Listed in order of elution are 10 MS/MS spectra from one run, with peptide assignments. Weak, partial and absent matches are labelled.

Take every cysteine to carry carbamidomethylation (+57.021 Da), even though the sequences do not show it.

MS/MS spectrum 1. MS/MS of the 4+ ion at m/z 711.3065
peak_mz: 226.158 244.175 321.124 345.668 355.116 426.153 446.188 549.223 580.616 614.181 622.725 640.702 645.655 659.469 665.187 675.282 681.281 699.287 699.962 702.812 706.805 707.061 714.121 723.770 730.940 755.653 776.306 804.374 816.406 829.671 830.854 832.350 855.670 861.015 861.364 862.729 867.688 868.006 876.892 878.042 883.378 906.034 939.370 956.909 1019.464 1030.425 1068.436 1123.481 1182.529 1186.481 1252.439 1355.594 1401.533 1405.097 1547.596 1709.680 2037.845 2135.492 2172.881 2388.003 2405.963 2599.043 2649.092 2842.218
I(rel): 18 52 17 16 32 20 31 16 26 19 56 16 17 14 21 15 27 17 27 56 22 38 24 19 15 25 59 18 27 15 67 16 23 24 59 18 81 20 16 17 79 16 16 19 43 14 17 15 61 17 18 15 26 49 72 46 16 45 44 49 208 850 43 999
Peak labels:
345.67: y6 2+
355.12: b3
426.15: b4
622.73: b11 2+
699.29: b19 3+
706.81: precursor-H2O 4+
707.06: precursor-NH3 4+
723.77: b13 2+
804.37: y8
830.85: b15 2+
876.89: y17-H2O 2+
883.38: y24 3+
1019.46: y10
1068.44: b20-NH3 2+
1182.53: y11
1547.60: b14
2599.04: b24
Best match: GHCANSCERGDTTTLYSQGGHGHDPK - strong
Monoisotopic mass: 2841.1943 Da
Intensity explained: 37%
Cleavages seen: 12 of 25
Source protein: Latent-transforming growth factor beta-binding protein 2 (LTBP2, Q14767)
Residues whose order the peaks leave open: G1-H2, N5-D11, S17-Q18, H21-D24, P25-K26

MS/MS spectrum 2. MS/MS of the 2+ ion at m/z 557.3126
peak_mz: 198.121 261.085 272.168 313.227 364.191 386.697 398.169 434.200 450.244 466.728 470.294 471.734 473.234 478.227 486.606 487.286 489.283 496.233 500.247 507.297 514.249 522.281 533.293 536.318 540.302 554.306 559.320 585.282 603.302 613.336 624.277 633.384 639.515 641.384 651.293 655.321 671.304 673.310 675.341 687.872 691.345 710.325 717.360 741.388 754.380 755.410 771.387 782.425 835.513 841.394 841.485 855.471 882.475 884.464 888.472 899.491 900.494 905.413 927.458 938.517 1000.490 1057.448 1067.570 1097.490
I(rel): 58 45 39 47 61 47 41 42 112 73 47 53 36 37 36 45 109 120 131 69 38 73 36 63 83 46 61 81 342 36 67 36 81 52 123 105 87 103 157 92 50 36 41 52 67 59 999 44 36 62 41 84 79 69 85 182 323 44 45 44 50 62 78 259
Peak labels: no assignments
Best match: no peptide assigned

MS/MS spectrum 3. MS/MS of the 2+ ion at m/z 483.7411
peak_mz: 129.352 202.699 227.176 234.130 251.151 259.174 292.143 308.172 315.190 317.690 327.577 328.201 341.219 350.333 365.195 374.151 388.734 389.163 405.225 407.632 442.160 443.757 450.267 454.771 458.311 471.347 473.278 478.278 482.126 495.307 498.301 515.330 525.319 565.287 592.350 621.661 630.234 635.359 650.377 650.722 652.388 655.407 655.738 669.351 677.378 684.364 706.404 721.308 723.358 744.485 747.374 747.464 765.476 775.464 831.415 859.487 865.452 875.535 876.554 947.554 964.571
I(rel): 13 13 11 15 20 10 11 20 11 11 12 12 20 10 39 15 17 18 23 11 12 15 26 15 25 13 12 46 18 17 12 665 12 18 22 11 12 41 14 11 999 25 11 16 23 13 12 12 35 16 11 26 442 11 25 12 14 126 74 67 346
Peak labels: no assignments
Best match: unidentified
Seems to contain ions of: AQIHGGILR/2 at m/z 482.79, with y4 458.31, y5 515.33, y6 652.39, b7 677.38, y7 765.48

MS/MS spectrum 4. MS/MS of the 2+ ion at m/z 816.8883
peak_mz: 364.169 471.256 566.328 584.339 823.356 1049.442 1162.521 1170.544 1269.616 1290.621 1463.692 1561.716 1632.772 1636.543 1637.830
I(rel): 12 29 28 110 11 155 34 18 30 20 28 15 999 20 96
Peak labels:
364.17: y3
471.26: b5
566.33: b6-H2O
584.34: b6
823.36: y7
1049.44: y9
1162.52: y10
1170.54: b11
1269.62: b12
1290.62: y11
1561.72: y14
1632.77: precursor
Best match: AVGDKLPECEAVCGK - strong
Monoisotopic mass: 1631.7647 Da
Intensity explained: 91%
Cleavages seen: 7 of 14
Residues whose order the peaks leave open: V2-D4, P7-E8, C9-A11, C13-K15

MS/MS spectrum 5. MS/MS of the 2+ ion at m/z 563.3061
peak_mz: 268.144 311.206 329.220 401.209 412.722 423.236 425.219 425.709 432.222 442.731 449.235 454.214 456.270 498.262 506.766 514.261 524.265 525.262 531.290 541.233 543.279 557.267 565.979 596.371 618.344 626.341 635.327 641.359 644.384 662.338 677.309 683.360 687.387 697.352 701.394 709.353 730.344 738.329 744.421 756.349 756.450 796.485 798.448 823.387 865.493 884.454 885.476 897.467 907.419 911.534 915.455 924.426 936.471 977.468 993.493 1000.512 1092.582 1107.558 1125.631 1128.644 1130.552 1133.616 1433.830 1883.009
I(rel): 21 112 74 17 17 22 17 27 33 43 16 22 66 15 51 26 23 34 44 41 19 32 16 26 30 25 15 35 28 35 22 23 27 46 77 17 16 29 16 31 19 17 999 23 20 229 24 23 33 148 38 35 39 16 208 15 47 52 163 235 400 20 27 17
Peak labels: no assignments
Best match: no confident match
Seems to contain ions of: SKLPGIVAEGR/2 at m/z 563.83, with b3 329.22, y4 432.22, y5 531.29, y7 701.39, y8 798.45, y9 911.53

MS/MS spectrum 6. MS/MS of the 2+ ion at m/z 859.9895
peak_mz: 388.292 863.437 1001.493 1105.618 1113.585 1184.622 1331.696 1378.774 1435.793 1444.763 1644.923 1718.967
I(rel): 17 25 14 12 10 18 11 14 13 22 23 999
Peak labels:
388.29: y3
1184.62: b11
1331.70: b12
1444.76: b13
1718.97: precursor
Best match: ASQARLHYLSGFIKK - weak

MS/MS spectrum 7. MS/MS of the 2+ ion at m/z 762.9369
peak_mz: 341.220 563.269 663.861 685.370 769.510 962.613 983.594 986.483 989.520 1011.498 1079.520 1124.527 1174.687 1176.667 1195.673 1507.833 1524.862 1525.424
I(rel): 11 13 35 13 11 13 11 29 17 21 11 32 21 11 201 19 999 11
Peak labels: no assignments
Best match: unknown

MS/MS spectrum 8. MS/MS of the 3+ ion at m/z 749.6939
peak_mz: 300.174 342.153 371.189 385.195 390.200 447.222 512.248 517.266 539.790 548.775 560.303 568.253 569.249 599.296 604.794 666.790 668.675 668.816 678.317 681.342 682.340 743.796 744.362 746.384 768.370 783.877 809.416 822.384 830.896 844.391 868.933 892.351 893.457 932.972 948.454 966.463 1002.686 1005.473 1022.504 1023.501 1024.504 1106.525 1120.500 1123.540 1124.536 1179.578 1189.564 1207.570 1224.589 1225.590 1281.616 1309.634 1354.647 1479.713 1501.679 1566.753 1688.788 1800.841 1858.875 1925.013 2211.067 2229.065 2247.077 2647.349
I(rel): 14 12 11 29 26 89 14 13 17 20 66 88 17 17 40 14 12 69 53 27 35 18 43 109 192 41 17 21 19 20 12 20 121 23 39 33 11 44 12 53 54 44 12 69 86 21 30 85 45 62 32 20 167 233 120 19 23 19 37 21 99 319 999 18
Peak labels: no assignments
Best match: no confident match

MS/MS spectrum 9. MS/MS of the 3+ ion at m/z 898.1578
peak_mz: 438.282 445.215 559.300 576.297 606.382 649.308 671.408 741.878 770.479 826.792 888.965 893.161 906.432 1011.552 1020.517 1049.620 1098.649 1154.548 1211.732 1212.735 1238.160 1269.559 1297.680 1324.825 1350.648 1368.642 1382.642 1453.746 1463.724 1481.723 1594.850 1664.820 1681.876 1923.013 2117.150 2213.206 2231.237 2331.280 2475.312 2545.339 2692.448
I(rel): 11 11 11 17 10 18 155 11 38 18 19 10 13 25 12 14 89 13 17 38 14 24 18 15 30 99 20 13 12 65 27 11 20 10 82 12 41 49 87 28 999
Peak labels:
445.22: b4-H2O
576.30: b5
606.38: y11 2+
649.31: b11 2+
671.41: y6
770.48: y7
826.79: y22 3+
888.97: b16-H2O 2+
1098.65: y10
1211.73: y11
1238.16: b22 2+
1324.83: y12
1350.65: b12-H2O
1368.64: b12
1463.72: b13-H2O
1481.72: b13
1664.82: b15-NH3
1923.01: b17
2117.15: y19
2213.21: y20-NH3
2331.28: y21
2475.31: b22
2692.45: precursor
Best match: VDFTLSSERDFALLSLQVPLKDAK - strong
Monoisotopic mass: 2691.4483 Da
Intensity explained: 84%
Cleavages seen: 10 of 23
Residues whose order the peaks leave open: V1-D2, T4-L5, S6-F11, S15-Q17, P19-D22, A23-K24

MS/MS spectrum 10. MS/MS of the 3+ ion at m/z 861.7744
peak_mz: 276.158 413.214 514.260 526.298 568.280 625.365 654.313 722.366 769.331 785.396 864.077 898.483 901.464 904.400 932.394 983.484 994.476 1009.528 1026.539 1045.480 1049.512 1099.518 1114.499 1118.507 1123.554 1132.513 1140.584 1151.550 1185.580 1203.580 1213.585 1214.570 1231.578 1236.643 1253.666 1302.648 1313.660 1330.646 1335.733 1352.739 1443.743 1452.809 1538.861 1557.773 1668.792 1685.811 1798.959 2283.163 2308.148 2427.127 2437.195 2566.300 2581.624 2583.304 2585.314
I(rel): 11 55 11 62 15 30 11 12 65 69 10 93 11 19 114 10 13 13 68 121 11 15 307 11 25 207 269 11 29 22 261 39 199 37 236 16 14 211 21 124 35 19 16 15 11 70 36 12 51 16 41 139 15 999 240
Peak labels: no assignments
Best match: no reliable match

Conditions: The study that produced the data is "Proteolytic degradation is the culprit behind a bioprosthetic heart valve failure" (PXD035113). Sample organism: Homo sapiens. The study asks which factors drive structural valve deterioration of bioprosthetic heart valves fixed with ethylene glycol diglycidyl ether (EGDE) instead of glutaraldehyde. Proteomes of EGDE-treated bioprosthetic valves explanted because of structural valve deterioration were compared with native aortic valves excised for calcific aortic valve disease. Digested with trypsin. Acquisition instrument: maXis.